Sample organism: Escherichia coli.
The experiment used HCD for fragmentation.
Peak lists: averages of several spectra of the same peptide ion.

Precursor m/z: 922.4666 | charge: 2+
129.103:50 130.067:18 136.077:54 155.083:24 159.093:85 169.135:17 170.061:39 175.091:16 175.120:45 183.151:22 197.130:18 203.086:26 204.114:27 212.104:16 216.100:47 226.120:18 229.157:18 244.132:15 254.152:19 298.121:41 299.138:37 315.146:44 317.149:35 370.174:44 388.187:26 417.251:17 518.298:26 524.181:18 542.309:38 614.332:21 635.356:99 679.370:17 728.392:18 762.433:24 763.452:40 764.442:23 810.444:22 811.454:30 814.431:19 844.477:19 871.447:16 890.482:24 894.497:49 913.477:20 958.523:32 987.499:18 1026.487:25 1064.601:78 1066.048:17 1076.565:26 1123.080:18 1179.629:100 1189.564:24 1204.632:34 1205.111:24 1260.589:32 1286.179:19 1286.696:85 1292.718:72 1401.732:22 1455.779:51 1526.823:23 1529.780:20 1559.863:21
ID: TN(deam)TAYLDGLMKPYLSR
Match confidence: 99%
Other contenders: -
Mods: deamidation on N2 | Elemental formula: C82H130N20O26S | Backbone bonds with an ion: 10 of 15 | Source protein: Transcription antitermination protein NusB (nusB, P0A780) | Location: 57-72
Labelled peaks: {"136.077": "imm. Y", "175.120": "y1+", "635.356": "y5+", "728.392": "y12++", "763.452": "y6+", "764.442": "y6+ 13C", "814.431": "y14++", "894.497": "y7+", "913.477": "p-H2O++", "1064.601": "y9+", "1179.629": "y10+", "1292.718": "y11+", "1455.779": "y12+", "1526.823": "y13+"}